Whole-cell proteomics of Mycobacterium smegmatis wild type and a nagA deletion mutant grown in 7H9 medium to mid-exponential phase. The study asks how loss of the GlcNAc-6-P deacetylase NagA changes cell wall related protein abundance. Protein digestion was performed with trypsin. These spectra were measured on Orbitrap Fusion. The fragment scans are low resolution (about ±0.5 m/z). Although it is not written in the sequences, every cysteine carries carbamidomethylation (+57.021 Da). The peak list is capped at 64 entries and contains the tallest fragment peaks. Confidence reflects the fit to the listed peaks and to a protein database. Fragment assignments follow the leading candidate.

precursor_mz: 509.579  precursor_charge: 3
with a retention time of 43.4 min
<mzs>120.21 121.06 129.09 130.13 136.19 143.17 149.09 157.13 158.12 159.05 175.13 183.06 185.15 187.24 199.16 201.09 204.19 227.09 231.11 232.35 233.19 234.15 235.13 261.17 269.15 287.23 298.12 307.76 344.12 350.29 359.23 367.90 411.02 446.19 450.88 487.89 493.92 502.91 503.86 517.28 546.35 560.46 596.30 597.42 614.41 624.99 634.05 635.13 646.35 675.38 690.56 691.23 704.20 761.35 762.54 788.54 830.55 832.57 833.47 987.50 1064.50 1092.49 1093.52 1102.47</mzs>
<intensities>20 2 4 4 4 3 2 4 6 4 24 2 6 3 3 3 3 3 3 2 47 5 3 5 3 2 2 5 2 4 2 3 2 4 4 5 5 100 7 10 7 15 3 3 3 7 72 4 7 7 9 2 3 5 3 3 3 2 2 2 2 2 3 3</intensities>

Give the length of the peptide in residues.
13 residues long.

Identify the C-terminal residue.
Arginine, R.

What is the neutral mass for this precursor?
M = (m/z − 1.00728) × 3 = 1525.715 Da.

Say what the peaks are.
157.13 y1-H2O+
158.12 y1-NH3+
175.13 y1+
233.19 a2+
261.17 b2+
446.19 y4+
502.91 y9++
517.28 y5+
560.46 y10++
634.05 y11++
646.35 y6+
690.56 y12++
761.35 y7+
762.54 y7+ M+1
987.50 y9-NH3+
1064.50 b9-NH3+

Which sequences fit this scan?
FIFDSRDEAAAER - 0.99